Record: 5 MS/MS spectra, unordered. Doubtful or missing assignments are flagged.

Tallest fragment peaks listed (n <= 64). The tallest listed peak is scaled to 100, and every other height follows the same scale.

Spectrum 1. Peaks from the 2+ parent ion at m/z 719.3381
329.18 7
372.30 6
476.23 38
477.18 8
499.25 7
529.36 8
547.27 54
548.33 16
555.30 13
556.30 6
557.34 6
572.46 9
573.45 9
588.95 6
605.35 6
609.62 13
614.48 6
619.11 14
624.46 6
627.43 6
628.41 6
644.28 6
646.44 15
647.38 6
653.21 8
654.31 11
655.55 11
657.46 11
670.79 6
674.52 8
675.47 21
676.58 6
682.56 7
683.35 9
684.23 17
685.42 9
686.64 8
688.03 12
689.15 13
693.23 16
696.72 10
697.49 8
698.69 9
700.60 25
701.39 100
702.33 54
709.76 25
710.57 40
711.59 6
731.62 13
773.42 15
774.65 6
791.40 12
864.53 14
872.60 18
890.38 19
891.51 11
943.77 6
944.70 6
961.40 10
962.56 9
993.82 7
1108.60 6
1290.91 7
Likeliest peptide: EAQDEFAVASQNK as its M+1 isotope
Probability correct: 0.99
Other candidates: nothing close
Peak identities: 329.18 [b3] | 372.30 [y3-NH3] | 476.23 [y4] | 477.18 [y4 13C] | 529.36 [y5-H2O] | 547.27 [y5] | 548.33 [y5 13C] | 619.11 [y11^2] | 628.41 [y6-H2O] | 646.44 [y6] | 647.38 [y6 13C] | 654.31 [y12^2] | 709.76 [parent-H2O^2] | 773.42 [b7-H2O] | 791.40 [b7] | 864.53 [y8] | 890.38 [b8] | 891.51 [b8 13C] | 961.40 [b9] | 1108.60 [y10]

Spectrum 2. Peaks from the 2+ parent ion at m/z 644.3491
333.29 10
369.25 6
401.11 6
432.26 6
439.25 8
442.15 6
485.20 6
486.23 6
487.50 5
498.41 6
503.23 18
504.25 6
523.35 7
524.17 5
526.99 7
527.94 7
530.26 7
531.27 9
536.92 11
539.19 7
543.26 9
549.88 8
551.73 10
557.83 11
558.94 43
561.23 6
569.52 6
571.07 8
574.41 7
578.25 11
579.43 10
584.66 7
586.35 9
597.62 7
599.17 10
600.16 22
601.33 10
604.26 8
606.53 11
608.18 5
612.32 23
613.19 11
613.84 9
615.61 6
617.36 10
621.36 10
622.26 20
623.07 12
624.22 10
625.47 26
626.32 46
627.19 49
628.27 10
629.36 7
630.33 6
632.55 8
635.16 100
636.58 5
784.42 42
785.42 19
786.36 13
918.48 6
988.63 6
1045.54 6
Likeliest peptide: GLAGGM(+15.99)PLAAVTGR as its M+1 isotope
Probability correct: 0.50
Other candidates: GIAGGM(+15.99)PLAAVTGR as its M+1 isotope (prob. 0.50)
Peak identities, assuming the first: 333.29 [y3] | 432.26 [y4] | 503.23 [b6 or y5] | 523.35 [y11^2] | 558.94 [y12^2] | 574.41 [y6] | 600.16 [b7] | 601.33 [b7 13C] | 635.16 [parent-H2O^2] | 784.42 [y8] | 785.42 [y8 13C] | 988.63 [y10] | 1045.54 [y11]

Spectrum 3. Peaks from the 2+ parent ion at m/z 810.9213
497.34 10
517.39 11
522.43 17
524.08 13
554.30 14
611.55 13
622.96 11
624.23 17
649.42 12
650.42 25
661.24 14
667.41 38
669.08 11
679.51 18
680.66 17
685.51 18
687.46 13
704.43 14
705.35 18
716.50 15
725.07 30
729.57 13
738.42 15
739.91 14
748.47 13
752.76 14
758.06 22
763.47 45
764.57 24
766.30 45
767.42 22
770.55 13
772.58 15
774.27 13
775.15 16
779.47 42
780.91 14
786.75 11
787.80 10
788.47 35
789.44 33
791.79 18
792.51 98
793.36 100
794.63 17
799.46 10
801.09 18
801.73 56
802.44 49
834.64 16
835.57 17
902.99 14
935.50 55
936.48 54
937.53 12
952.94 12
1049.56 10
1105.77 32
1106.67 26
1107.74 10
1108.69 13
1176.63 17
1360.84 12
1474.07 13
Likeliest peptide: VAGTDAGITALQM(+15.99)DIK as its M+1 isotope
Probability correct: 0.90
Other candidates: nothing close
Peak identities: 497.34 [b6-H2O] | 522.43 [y4] | 554.30 [b7-H2O] | 650.42 [y5] | 667.41 [b8-H2O] | 685.51 [b8] | 763.47 [y6] | 764.57 [y6 13C] | 801.73 [parent-H2O^2] | 834.64 [y7] | 935.50 [y8] | 1105.77 [y10] | 1106.67 [y10 13C] | 1176.63 [y11] | 1360.84 [b14]

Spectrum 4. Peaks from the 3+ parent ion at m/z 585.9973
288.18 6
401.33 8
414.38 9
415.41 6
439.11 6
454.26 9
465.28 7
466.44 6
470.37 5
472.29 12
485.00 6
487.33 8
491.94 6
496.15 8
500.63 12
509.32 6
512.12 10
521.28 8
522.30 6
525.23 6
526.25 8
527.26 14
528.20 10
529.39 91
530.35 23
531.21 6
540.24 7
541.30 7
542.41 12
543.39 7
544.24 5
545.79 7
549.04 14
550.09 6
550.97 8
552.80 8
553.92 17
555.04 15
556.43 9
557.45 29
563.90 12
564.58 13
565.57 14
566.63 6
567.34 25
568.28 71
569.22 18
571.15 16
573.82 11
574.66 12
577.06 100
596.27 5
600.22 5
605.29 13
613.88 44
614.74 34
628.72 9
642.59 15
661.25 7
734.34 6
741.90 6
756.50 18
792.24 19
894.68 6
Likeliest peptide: KLLDSAQAGDNIGALLR as its M+1 isotope
Probability correct: 0.99
Other candidates: nothing close
Peak identities: 288.18 [y2] | 401.33 [y3] | 414.38 [b8^2] | 470.37 [b4] | 472.29 [y4] | 500.63 [y10^2 or b10^2] | 529.39 [y5] | 530.35 [y5 13C] | 557.45 [b5 or b11^2] | 564.58 [y11^2] | 613.88 [b12^2] | 642.59 [b13^2 or y6] | 756.50 [y7 or b7]

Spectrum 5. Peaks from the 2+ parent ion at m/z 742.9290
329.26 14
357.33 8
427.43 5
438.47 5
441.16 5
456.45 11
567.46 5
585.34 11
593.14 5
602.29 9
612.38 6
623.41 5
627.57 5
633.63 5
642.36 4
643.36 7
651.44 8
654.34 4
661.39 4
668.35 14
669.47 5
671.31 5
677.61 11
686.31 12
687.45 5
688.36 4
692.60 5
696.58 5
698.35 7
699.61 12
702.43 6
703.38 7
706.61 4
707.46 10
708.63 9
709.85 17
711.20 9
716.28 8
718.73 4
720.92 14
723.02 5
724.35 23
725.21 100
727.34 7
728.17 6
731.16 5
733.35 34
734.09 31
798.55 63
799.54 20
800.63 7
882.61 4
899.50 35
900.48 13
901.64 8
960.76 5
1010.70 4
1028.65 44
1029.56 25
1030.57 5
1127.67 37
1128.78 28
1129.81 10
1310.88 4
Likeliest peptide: LSGVVETPVNLVTR as its M+1 isotope
Probability correct: 0.90
Other candidates: nothing close
Peak identities: 329.26 [a4] | 357.33 [b4] | 438.47 [b5-H2O] | 456.45 [b5] | 567.46 [b6-H2O] | 585.34 [b6] | 602.29 [y5] | 642.36 [y12^2] | 668.35 [b7-H2O] | 669.47 [b7-H2O 13C] | 686.31 [b7] | 687.45 [b7 13C] | 733.35 [parent-H2O^2] | 798.55 [y7] | 799.54 [y7 13C] | 899.50 [y8] | 900.48 [y8 13C] | 1010.70 [y9-H2O] | 1028.65 [y9] | 1029.56 [y9 13C] | 1127.67 [y10] | 1128.78 [y10 13C]

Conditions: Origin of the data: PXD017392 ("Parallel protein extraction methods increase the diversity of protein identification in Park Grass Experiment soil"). The study tests whether combining two parallel protein extraction methods, a heat/thaw/phenol/chloroform method and a surfactant-based method, increases the diversity of proteins identified from grassland soil with a well-sequenced metagenome. Soil from a control plot was extracted, and label-free LC-MS/MS was searched against a metagenome-derived database. The sample: organism: uncultivated soil bacteria; material: soil (bacterial protein); setting: grassland soil, untreated control area, 5-10 cm depth. The protease here was trypsin. These spectra were measured on LTQ Orbitrap. Fragment tolerance: 0.5 m/z.